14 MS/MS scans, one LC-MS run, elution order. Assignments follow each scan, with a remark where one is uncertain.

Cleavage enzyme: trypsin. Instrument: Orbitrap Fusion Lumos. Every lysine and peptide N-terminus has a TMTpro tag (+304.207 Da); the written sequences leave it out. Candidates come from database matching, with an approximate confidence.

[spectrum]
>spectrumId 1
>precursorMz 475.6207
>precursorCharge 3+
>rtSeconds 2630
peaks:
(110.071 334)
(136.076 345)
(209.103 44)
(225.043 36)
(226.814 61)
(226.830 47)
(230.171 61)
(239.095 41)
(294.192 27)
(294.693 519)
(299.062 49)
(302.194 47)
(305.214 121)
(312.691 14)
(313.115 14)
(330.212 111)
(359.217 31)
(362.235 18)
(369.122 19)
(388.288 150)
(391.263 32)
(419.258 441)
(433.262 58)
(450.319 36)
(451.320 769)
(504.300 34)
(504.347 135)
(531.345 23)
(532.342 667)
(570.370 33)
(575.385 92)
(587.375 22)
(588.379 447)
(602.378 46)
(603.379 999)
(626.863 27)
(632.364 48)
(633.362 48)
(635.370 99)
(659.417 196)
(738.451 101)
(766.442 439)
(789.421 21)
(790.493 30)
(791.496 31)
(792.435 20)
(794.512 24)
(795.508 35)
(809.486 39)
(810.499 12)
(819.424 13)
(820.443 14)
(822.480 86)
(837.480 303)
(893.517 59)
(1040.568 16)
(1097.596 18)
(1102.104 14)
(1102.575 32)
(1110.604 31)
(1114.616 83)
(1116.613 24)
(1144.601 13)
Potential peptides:
#1 NLAYAHK | confident, 99%
Explained intensity: 81%
Annotated peaks: 451.320 y1 | 588.379 y2 | 294.693 y2++ | 659.417 y3 | 330.212 y3++ | 822.480 y4 | 893.517 y5 | 419.258 b1 | 532.342 b2 | 603.379 b3 | 766.442 b4 | 837.480 b5 | 570.370 y2-H2O | 391.263 a1 | 504.347 a2 | 575.385 a3 | 738.451 a4 | 809.486 a5 | 209.103 AH internal | 110.071 Imm-H | 136.076 Imm-Y | 305.214 whole tag

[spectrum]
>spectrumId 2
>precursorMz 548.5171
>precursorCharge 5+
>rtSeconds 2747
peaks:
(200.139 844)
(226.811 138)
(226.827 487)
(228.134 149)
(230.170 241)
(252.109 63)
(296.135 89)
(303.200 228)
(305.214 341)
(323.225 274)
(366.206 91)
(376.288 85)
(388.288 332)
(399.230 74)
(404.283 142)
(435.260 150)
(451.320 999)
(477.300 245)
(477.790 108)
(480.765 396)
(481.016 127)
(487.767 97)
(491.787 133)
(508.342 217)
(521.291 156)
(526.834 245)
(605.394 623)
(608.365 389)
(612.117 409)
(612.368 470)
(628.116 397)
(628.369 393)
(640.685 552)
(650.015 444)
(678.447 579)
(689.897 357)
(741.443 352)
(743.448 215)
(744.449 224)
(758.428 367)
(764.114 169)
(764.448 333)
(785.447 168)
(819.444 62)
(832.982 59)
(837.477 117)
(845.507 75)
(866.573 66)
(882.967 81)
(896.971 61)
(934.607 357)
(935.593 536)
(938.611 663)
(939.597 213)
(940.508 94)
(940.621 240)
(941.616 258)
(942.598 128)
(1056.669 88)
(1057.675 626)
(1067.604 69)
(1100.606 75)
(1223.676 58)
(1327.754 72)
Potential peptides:
#1 TDKVYYHHTGHIGGIK | confident, 99%
Explained intensity: 29%
Annotated peaks: 451.320 y1 | 678.447 y4 | 612.368 y9++ | 521.291 b2 | 477.300 b3++ | 526.834 b4++ | 608.365 b5++ | 689.897 b6++ | 758.428 b7++ | 650.015 b11+++ | 228.134 IGG internal | 296.135 HTG internal | 305.214 whole tag

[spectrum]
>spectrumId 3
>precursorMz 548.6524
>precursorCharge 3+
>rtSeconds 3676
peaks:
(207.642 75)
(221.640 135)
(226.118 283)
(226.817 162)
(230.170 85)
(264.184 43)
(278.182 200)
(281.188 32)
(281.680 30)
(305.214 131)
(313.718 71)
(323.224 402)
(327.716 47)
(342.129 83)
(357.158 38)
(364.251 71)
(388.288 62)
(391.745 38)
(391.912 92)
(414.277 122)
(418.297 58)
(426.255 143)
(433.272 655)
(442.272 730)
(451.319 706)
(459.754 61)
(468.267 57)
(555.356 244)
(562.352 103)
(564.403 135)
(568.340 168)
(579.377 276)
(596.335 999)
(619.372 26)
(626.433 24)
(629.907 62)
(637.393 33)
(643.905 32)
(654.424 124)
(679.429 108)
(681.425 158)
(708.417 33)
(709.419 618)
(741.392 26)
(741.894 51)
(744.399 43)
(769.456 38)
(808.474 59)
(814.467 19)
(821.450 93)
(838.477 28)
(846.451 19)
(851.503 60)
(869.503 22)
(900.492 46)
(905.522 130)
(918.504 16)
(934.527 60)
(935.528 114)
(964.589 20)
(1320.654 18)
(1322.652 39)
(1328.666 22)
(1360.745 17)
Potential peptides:
#1 QYLPQMQK | confident, 99%
Explained intensity: 53%
Annotated peaks: 451.319 y1 | 579.377 y2 | 838.477 y4 | 935.528 y5 | 468.267 y5++ | 433.272 b1 | 596.335 b2 | 709.419 b3 | 934.527 b5 | 562.352 y2-NH3 | 281.680 y2-NH3++ | 821.450 y4-NH3 | 918.504 y5-NH3 | 459.754 y5-NH3++ | 568.340 a2 | 681.425 a3 | 226.118 PQ internal | 357.158 PQM internal | 305.214 whole tag

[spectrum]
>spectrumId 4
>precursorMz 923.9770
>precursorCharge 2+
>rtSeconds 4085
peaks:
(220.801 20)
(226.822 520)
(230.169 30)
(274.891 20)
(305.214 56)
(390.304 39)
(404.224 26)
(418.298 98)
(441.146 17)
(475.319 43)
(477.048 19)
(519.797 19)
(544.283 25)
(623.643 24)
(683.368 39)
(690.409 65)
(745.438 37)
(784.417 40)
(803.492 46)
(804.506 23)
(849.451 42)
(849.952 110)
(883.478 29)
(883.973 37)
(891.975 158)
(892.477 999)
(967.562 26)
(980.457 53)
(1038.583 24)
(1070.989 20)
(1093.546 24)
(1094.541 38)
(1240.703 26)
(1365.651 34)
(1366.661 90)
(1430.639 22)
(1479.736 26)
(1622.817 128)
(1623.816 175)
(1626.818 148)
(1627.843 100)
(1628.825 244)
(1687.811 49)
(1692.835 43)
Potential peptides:
#1 LGSQIYAM(ox)AGMQTR | tentative, 50%
#2 LGSQIYAMAGM(ox)QTR | tentative, 40%
Annotated peaks for the first candidate: 404.224 y3 | 418.298 b1 | 475.319 b2 | 690.409 b4 | 803.492 b5 | 980.457 y9-CH4SO | 1093.546 y10-CH4SO | 1365.651 y13-CH4SO | 390.304 a1 | 891.975 p-CH4SO++ | 305.214 whole tag

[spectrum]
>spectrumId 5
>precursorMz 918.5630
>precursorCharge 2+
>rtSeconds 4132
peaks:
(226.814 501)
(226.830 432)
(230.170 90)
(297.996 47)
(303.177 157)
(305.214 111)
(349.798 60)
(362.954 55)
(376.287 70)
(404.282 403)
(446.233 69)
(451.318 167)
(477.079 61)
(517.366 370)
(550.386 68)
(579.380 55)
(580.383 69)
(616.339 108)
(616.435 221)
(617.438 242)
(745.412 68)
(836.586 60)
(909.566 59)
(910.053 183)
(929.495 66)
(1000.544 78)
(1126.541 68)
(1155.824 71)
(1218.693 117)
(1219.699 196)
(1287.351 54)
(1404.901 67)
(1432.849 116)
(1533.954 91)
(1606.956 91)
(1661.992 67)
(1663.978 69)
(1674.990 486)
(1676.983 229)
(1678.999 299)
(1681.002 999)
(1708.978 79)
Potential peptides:
#1 VKAALELAEQR | confident, 99%
Explained intensity: 23%
Annotated peaks: 303.177 y2 | 616.339 y5 | 929.495 y8 | 1000.544 y9 | 1432.849 y10 | 404.282 b1 | 836.586 b2 | 1404.901 b8 | 1533.954 b9 | 1661.992 b10 | 376.287 a1 | 909.566 p-H2O++ | 910.053 p-NH3++ | 305.214 whole tag

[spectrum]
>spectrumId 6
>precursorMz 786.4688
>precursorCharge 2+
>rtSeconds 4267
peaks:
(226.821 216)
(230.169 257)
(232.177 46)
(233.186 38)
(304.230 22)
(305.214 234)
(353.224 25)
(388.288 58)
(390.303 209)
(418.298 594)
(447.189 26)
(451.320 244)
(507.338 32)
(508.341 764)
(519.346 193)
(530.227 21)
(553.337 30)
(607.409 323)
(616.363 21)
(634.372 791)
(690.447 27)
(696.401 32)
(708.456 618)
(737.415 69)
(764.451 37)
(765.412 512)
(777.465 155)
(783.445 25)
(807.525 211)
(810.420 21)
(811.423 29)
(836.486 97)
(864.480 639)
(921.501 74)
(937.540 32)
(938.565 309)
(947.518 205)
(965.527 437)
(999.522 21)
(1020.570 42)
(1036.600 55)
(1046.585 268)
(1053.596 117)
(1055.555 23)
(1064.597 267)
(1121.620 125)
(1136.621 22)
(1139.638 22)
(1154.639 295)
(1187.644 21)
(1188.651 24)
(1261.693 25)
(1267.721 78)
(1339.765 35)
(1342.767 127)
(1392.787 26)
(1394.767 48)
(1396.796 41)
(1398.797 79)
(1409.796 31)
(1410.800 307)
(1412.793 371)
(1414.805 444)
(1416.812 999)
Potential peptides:
#1 LTDMVTVGK | confident, 99%
Explained intensity: 68%
Annotated peaks: 451.320 y1 | 508.341 y2 | 607.409 y3 | 708.456 y4 | 807.525 y5 | 938.565 y6 | 1053.596 y7 | 1154.639 y8 | 418.298 b1 | 519.346 b2 | 634.372 b3 | 765.412 b4 | 864.480 b5 | 965.527 b6 | 1064.597 b7 | 1121.620 b8 | 690.447 y4-H2O | 1136.621 y8-H2O | 616.363 b3-H2O | 947.518 b6-H2O | 1046.585 b7-H2O | 390.303 a1 | 737.415 a4 | 836.486 a5 | 1036.600 a7 | 777.465 p-H2O++ | 447.189 TDMV internal | 305.214 whole tag

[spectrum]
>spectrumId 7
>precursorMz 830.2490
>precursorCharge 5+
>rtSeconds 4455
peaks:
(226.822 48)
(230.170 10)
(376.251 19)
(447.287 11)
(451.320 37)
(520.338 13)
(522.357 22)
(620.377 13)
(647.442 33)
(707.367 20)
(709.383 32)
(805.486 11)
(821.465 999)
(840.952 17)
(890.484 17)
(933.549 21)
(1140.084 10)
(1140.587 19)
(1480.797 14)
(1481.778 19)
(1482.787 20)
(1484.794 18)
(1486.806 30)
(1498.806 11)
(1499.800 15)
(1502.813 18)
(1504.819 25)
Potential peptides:
#1 EQTPEKETEVQNEQPVVEEIVQAQEPVK | tentative, 60%
Annotated peaks: 451.320 y1 | 647.442 y3 | 840.952 b9++ | 890.484 b10++ | 1140.084 b14++ | 1140.587 b14++ 13C

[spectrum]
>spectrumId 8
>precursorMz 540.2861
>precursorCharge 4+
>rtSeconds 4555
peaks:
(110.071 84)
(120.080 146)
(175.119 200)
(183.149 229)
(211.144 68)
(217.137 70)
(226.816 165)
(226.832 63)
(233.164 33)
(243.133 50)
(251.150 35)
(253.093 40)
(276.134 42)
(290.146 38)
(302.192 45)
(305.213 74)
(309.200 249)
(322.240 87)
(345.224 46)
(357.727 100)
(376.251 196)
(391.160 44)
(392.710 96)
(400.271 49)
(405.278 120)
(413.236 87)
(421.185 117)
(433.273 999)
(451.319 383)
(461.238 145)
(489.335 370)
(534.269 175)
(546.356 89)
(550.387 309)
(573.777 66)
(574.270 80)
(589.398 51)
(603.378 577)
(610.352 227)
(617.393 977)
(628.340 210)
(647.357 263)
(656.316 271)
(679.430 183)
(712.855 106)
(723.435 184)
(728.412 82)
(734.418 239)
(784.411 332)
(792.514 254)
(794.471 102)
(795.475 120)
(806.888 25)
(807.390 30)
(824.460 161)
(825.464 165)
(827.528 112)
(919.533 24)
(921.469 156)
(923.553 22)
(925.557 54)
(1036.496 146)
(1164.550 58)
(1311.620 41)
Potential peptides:
#1 QIGMIFQDHHLLMDR | confident, 99%
Explained intensity: 47%
Annotated peaks: 175.119 y1 | 290.146 y2 | 421.185 y3 | 534.269 y4 | 647.357 y5 | 784.411 y6 | 392.710 y6++ | 921.469 y7 | 461.238 y7++ | 1036.496 y8 | 1164.550 y9 | 1311.620 y10 | 656.316 y10++ | 712.855 y11++ | 806.888 y13++ | 433.273 b1 | 546.356 b2 | 603.378 b3 | 734.418 b4 | 573.777 y9-H2O++ | 574.270 y9-NH3++ | 405.278 a1 | 251.150 HL internal | 253.093 DH internal | 276.134 FQ internal | 391.160 FQD internal | 110.071 Imm-H | 120.080 Imm-F | 305.213 whole tag | 807.390 y13++ 13C
Another precursor seems to contribute: AIQPILEVK, charge 3, m/z 540.35; its peaks: 451.319 y1 | 489.335 b2 | 550.387 y2 | 617.393 b3 | 679.430 y3 | 792.514 y4 | 827.528 b5

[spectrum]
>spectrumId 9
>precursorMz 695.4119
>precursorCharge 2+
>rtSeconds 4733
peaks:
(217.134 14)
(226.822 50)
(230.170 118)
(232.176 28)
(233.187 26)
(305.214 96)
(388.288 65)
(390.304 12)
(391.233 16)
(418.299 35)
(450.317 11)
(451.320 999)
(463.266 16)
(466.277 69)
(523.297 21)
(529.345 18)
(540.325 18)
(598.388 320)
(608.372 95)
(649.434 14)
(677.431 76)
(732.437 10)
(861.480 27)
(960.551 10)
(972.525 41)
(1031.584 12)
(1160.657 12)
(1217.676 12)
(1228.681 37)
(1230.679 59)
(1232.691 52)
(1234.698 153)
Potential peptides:
#1 IWQEVALAR | fairly confident, 90%
Explained intensity: 10%
Annotated peaks: 529.345 y5 | 972.525 y8 | 418.299 b1 | 732.437 b3 | 861.480 b4 | 960.551 b5 | 1031.584 b6 | 390.304 a1 | 305.214 whole tag

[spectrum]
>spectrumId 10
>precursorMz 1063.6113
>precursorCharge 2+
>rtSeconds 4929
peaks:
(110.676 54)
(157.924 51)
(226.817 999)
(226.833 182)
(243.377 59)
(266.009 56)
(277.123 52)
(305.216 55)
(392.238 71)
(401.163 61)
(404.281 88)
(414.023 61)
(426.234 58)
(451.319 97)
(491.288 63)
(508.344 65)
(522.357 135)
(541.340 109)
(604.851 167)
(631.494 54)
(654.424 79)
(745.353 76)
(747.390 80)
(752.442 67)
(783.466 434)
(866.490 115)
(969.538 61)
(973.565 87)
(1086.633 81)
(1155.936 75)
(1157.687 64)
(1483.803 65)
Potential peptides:
#1 GQQEILLAMATGTGK | fairly confident, 90%
Explained intensity: 15%
Annotated peaks: 451.319 y1 | 508.344 y2 | 969.538 y7 | 747.390 b4 | 973.565 b6 | 1086.633 b7 | 1157.687 b8 | 305.216 whole tag

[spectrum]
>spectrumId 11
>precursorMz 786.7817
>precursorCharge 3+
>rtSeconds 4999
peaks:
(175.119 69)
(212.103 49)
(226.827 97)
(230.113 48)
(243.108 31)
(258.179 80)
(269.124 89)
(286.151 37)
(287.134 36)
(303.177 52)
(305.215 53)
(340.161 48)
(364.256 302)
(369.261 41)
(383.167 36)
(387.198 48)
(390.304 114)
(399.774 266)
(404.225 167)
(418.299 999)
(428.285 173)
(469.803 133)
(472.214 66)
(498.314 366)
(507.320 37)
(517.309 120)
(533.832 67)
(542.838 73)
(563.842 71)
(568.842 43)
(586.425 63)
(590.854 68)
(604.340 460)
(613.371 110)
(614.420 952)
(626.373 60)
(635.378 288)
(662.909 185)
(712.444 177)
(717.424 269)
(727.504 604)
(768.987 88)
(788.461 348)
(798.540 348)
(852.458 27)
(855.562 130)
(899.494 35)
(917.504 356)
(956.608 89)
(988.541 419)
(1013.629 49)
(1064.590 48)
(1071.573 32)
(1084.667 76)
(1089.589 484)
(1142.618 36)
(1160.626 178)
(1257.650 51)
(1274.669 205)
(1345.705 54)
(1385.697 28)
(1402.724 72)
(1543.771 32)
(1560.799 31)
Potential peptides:
#1 IPVIAGTGANATAEAISLTQR | confident, 99%
Explained intensity: 71%
Annotated peaks: 175.119 y1 | 303.177 y2 | 404.225 y3 | 517.309 y4 | 604.340 y5 | 717.424 y6 | 788.461 y7 | 917.504 y8 | 988.541 y9 | 1089.589 y10 | 1160.626 y11 | 1274.669 y12 | 1345.705 y13 | 1402.724 y14 | 1560.799 y16 | 418.299 b1 | 614.420 b3 | 727.504 b4 | 798.540 b5 | 855.562 b6 | 956.608 b7 | 1013.629 b8 | 1084.667 b9 | 286.151 y2-NH3 | 387.198 y3-NH3 | 899.494 y8-H2O | 1071.573 y10-H2O | 1142.618 y11-H2O | 1257.650 y12-NH3 | 1385.697 y14-NH3 | 1543.771 y16-NH3 | 390.304 a1 | 586.425 a3 | 212.103 TQ-H2O internal | 230.113 TQ internal | 243.108 GAN internal | 269.124 NAT-H2O internal | 287.134 NAT internal | 305.215 whole tag

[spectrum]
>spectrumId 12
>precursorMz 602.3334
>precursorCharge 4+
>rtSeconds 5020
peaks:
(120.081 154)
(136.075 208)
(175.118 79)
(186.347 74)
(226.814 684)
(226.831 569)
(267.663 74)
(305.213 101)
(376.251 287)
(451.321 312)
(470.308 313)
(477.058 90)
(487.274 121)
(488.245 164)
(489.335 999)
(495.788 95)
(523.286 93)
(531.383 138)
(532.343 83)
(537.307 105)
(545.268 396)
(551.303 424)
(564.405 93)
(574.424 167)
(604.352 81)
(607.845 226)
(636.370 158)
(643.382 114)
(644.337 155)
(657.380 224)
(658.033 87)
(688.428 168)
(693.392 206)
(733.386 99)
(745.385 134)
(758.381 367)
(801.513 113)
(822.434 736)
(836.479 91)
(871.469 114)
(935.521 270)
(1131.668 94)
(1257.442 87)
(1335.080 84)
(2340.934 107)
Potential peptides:
#1 AFLAEHQIVPESFYPVVR | fairly confident, 85%
#2 ALFAEHQIVPESFYPVVR | doubtful, 5%
Explained intensity: 23%
Annotated peaks for the first candidate: 175.118 y1 | 470.308 y4 | 376.251 b1 | 836.479 b5 | 487.274 b6++ | 551.303 b7++ | 607.845 b8++ | 657.380 b9++ | 120.081 Imm-F | 136.075 Imm-Y | 305.213 whole tag

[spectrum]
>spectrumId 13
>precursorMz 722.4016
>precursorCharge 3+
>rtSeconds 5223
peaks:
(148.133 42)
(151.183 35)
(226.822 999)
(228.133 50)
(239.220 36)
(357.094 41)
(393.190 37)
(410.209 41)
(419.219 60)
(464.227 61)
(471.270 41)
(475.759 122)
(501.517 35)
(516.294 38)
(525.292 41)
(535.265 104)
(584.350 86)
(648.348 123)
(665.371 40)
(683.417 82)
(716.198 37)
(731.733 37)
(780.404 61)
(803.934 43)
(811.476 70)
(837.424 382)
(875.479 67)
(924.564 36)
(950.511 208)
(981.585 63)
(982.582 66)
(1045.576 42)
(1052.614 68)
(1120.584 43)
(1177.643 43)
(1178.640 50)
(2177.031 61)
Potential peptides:
#1 TTTGDGIVAGLQVLAAM(ox)AR | confident, 99%
Explained intensity: 51%
Annotated peaks: 393.190 y3 | 464.227 y4 | 535.265 y5 | 648.348 y6 | 875.479 y8 | 1045.576 y10 | 665.371 b4 | 780.404 b5 | 837.424 b6 | 950.511 b7 | 1177.643 b10 | 471.270 y5-CH4SO | 584.350 y6-CH4SO | 683.417 y7-CH4SO | 811.476 y8-CH4SO | 924.564 y9-CH4SO | 981.585 y10-CH4SO | 1052.614 y11-CH4SO | 228.133 VAG internal | 982.582 y10-CH4SO 13C | 1178.640 b10 13C

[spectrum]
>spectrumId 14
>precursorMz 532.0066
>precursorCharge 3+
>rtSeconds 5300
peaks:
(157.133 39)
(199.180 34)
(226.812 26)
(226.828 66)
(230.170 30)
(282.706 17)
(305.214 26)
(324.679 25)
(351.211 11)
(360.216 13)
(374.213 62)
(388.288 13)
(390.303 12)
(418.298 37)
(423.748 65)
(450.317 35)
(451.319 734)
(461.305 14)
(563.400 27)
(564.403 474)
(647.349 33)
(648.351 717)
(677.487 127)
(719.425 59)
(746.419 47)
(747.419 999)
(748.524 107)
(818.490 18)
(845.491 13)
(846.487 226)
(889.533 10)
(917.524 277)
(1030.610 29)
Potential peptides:
#1 LDDVVALIK | confident, 99%
Explained intensity: 88%
Annotated peaks: 451.319 y1 | 564.403 y2 | 282.706 y2++ | 677.487 y3 | 748.524 y4 | 418.298 b1 | 648.351 b3 | 747.419 b4 | 846.487 b5 | 917.524 b6 | 1030.610 b7 | 390.303 a1 | 719.425 a4 | 818.490 a5 | 889.533 a6 | 305.214 whole tag